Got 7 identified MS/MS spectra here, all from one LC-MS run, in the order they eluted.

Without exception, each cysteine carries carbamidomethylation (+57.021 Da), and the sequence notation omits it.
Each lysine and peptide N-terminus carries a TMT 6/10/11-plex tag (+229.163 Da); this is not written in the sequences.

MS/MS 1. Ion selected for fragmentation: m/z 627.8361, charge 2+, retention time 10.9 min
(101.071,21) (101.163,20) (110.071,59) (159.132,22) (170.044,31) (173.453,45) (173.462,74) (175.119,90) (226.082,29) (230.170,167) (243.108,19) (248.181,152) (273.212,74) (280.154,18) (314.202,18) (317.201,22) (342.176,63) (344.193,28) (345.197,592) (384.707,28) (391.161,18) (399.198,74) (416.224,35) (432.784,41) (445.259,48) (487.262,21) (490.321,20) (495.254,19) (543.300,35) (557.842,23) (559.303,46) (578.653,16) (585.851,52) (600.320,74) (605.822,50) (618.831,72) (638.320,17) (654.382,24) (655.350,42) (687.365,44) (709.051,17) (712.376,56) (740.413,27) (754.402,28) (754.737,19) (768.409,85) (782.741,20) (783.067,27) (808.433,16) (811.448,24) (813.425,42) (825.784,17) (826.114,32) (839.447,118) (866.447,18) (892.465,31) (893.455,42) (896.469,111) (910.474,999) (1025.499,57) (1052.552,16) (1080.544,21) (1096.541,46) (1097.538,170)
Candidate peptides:
1. DPTGPAAGPSR (prob. 99%)
Elemental formula: C50[13C]4H88N15[15N]O18
Matched intensity: 66%
Explained peaks:
175.119	y1
230.170	intact tag
317.201	a1
342.176	y3-NH3
345.197	b1
399.198	y4-NH3
416.224	y4
487.262	y5
495.254	int(PTGPAA)
543.300	b3
600.320	b4
618.831	prec-H2O^2
638.320	y7-NH3
655.350	y7
712.376	y8
740.413	a6
768.409	b6
811.448	a7
813.425	y9
839.447	b7
892.465	y10-H2O
893.455	y10-NH3
896.469	b8
910.474	y10
1052.552	a10
1080.544	b10

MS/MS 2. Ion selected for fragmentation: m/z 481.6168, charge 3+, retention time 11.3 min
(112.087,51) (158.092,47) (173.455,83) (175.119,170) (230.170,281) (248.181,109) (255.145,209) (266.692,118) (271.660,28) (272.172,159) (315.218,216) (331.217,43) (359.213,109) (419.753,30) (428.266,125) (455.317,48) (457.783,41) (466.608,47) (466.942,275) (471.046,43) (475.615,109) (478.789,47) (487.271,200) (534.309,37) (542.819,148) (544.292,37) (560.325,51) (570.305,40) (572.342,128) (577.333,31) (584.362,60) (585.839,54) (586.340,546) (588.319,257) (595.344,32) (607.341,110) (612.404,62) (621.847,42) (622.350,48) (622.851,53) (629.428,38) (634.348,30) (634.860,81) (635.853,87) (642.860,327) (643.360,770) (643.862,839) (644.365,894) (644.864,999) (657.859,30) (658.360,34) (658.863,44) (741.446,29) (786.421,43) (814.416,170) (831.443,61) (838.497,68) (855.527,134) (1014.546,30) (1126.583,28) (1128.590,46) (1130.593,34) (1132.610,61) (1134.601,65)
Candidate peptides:
1. EQTPEKPR (prob. 99%)
Elemental formula: C57[13C]8H109N15[15N]2O19
Matched intensity: 39%
Explained peaks:
112.087	imm(R-NH3)
158.092	y1-NH3
175.119	y1
230.170	intact tag
255.145	y2-NH3
272.172	y2
315.218	y3^2
331.217	a1
359.213	b1
419.753	y5-NH3^2
428.266	y5^2
475.615	prec-H2O^3
478.789	y6^2
487.271	b2
534.309	y7-NH3^2
542.819	y7^2
560.325	a3
570.305	b3-H2O
577.333	b6-H2O^2
584.362	int(PEK)
586.340	b6^2
588.319	b3
612.404	y3-NH3
629.428	y3
634.860	b7^2
741.446	y4-NH3
786.421	a5
814.416	b5
838.497	y5-NH3
855.527	y5

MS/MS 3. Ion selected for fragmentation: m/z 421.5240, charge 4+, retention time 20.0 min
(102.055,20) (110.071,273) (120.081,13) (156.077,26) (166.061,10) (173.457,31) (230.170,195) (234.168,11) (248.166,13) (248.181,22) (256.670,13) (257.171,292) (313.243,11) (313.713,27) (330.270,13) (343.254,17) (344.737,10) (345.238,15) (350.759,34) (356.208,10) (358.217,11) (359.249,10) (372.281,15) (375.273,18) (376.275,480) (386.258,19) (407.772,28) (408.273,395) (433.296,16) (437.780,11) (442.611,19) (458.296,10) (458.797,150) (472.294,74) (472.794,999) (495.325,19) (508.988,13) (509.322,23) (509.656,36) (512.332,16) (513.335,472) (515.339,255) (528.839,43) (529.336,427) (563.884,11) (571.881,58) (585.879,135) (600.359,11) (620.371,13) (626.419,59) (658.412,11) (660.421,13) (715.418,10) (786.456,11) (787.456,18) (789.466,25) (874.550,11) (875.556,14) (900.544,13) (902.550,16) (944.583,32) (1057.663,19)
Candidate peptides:
1. LKDEIIHK (prob. 99%)
Elemental formula: C69[13C]12H138N15[15N]3O19
Matched intensity: 77%
Explained peaks:
102.055	imm(E)
110.071	imm(H)
230.170	intact tag
257.171	y2^2
313.713	y3^2
343.254	b1
350.759	b2^2
359.249	y1-NH3
376.275	y1
408.273	b3^2
472.794	b4^2
495.325	y2-H2O
513.335	y2
529.336	b5^2
585.879	b6^2
626.419	y3
715.418	int(KDEI)
944.583	b4
1057.663	b5

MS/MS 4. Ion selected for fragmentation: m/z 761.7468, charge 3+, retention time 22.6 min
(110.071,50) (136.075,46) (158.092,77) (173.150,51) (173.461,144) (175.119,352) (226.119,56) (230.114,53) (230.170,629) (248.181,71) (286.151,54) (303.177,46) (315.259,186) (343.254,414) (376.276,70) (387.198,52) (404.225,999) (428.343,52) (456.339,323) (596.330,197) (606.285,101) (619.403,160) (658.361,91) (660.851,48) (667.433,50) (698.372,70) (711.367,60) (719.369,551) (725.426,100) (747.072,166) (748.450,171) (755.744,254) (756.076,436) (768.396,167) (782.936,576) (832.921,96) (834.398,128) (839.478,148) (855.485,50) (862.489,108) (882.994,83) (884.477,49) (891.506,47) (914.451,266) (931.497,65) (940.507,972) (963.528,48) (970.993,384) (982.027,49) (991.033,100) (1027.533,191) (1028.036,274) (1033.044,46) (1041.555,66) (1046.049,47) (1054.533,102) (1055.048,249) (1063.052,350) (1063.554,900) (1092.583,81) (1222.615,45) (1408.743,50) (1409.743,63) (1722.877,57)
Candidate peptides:
1. LLYENTEKDLSDTQR (prob. 99%)
Elemental formula: C93[13C]8H165N23[15N]2O34
Matched intensity: 72%
Explained peaks:
136.075	imm(Y)
158.092	y1-NH3
175.119	y1
230.114	int(TQ)
230.170	intact tag
286.151	y2-NH3
303.177	y2
315.259	a1
343.254	b1
387.198	y3-NH3
404.225	y3
428.343	a2
456.339	b2
596.330	y8^2
606.285	y5
619.403	b3
660.851	y9^2
719.369	y6
725.426	b8^2
748.450	b4
755.744	prec-H2O^3
756.076	prec-NH3^3
768.396	y11^2
782.936	b9^2
832.921	y12^2
834.398	y7
839.478	b10^2
862.489	b5
882.994	b11^2
914.451	y13^2
931.497	b12-H2O^2
940.507	b12^2
963.528	b6
970.993	y14^2
982.027	b13-H2O^2
991.033	b13^2
1046.049	b14-H2O^2
1092.583	b7

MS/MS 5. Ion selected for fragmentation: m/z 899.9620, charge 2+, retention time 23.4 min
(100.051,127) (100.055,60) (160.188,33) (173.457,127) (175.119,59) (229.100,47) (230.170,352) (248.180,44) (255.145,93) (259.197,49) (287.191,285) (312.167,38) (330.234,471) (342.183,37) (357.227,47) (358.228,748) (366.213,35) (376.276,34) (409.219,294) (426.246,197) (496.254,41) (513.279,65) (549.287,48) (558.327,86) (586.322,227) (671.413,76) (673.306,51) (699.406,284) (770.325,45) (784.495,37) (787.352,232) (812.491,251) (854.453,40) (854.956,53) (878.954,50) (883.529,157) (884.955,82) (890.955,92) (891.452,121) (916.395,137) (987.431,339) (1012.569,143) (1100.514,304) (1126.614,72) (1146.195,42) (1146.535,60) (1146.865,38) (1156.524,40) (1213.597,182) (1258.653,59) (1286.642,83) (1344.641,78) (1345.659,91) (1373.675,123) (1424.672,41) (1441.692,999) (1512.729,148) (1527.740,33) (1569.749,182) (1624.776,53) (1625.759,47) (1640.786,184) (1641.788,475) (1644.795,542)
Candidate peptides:
1. GAPMLLAENCSPGPR (prob. 99%)
Elemental formula: C73[13C]4H128N21[15N]O23S2
Matched intensity: 74%
Explained peaks:
175.119	y1
229.100	int(PM)
230.170	intact tag
255.145	y2-NH3
259.197	a1
287.191	b1
312.167	y3-NH3
330.234	a2
342.183	int(PML)
358.228	b2
409.219	y4-NH3
426.246	y4
496.254	y5-NH3
513.279	y5
558.327	a4
586.322	b4
671.413	a5
673.306	y6
699.406	b5
770.325	y7-NH3
784.495	a6
787.352	y7
812.491	b6
883.529	b7
890.955	prec-H2O^2
891.452	prec-NH3^2
916.395	y8
987.431	y9
1012.569	b8
1100.514	y10
1126.614	b9
1213.597	y11
1258.653	a10
1286.642	b10
1344.641	y12
1373.675	b11
1424.672	y13-NH3
1441.692	y13
1512.729	y14
1527.740	b13

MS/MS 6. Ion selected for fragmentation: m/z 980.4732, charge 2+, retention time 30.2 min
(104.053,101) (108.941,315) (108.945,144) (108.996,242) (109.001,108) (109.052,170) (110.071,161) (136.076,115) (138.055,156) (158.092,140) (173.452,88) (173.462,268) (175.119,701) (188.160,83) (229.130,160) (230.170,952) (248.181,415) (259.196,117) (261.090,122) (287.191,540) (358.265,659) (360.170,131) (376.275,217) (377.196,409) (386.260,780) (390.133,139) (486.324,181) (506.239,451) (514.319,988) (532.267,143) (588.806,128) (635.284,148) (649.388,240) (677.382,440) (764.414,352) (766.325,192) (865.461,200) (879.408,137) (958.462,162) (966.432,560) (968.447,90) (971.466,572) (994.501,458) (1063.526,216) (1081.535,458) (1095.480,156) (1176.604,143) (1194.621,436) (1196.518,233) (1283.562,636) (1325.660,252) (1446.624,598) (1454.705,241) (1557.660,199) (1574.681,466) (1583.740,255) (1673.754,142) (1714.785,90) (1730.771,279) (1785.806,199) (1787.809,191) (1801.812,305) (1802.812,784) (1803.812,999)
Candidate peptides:
1. GVQYSTESLMEEMAR (prob. 99%)
Elemental formula: C79[13C]4H135N20[15N]O29S2
Matched intensity: 72%
Explained peaks:
104.053	imm(M)
136.076	imm(Y)
158.092	y1-NH3
175.119	y1
229.130	y2-NH3
230.170	intact tag
259.196	a1
261.090	int(ME)
287.191	b1
358.265	a2
360.170	y3-NH3
377.196	y3
386.260	b2
390.133	int(MEE)
486.324	a3
506.239	y4
514.319	b3
635.284	y5
649.388	a4
677.382	b4
764.414	b5
766.325	y6
865.461	b6
879.408	y7
966.432	y8
971.466	prec-H2O^2
994.501	b7
1063.526	b8-H2O
1081.535	b8
1095.480	y9
1176.604	b9-H2O
1194.621	b9
1196.518	y10
1283.562	y11
1325.660	b10
1446.624	y12
1454.705	b11
1557.660	y13-NH3
1574.681	y13
1583.740	b12
1673.754	y14
1714.785	b13

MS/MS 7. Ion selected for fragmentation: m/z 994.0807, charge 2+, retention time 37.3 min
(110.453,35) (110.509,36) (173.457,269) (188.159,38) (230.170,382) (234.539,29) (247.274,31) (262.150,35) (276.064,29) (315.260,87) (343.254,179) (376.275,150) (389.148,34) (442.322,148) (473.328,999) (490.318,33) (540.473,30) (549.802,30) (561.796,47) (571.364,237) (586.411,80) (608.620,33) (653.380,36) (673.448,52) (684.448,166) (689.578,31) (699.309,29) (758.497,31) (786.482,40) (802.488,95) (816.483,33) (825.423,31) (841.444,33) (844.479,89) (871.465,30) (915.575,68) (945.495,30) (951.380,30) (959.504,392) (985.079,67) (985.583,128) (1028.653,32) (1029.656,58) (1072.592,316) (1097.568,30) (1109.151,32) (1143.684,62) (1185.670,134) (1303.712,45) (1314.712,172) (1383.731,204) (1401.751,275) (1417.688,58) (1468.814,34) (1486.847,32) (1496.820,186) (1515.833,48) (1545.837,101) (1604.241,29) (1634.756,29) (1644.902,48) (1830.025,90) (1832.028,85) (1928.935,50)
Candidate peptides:
1. LVELCDLIESIPK (prob. 99%)
Elemental formula: C84[13C]8H157N17[15N]2O26S
Matched intensity: 76%
Explained peaks:
230.170	intact tag
276.064	int(CD)
315.260	a1
343.254	b1
376.275	y1
389.148	int(LCD)
442.322	b2
473.328	y2
571.364	b3
586.411	y3
673.448	y4
684.448	b4
802.488	y5
816.483	a5
844.479	b5
915.575	y6
959.504	b6
985.079	prec-H2O^2
985.583	prec-H2O^2 13C
1028.653	y7
1072.592	b7
1143.684	y8
1185.670	b8
1303.712	y9
1314.712	b9
1383.731	b10-H2O
1401.751	b10
1496.820	b11-H2O
1545.837	y11
1644.902	y12

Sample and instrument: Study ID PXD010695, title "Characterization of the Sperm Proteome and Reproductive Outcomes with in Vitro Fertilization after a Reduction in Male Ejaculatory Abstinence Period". Source species: Homo sapiens. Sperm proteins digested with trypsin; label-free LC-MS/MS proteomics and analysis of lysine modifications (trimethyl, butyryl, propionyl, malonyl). Conditions of this sample: material: sperm from semen; clinical group: normal. The enzyme used for digestion was trypsin. Acquisition details: instrument Orbitrap Fusion, fragmentation HCD.